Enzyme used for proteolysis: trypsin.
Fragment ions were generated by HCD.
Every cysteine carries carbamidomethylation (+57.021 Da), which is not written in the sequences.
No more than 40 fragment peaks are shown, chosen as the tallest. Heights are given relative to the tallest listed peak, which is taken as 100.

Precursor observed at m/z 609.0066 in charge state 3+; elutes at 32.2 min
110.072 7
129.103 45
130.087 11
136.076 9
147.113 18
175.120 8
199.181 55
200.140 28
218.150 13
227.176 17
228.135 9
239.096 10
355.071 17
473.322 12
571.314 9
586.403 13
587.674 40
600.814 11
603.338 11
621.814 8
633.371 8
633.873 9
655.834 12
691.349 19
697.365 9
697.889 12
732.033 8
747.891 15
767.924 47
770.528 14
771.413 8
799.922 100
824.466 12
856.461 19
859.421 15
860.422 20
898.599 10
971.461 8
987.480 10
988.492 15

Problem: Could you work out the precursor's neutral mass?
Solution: Take the m/z, subtract 1.00728, multiply what remains by 3, and you get 1823.998 Da.

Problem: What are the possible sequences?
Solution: LLGM(ox)ETEHQALLAKVR
Posterior probability: 0.99

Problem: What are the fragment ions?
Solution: 110.072: immonium H, 175.120: y1, 199.181: a2, 200.140: int(AK), 227.176: b2, 473.322: y4, 571.314: y15(3+), 586.403: y5, 587.674: prec-CH4SO(3+), 603.338: prec-NH3(3+), 633.371: y11(2+), 633.873: y11(2+) iso1, 697.889: y12(2+), 767.924: y14-CH4SO(2+), 770.528: y7, 771.413: y13(2+), 799.922: y14(2+), 824.466: y15-CH4SO(2+), 856.461: y15(2+)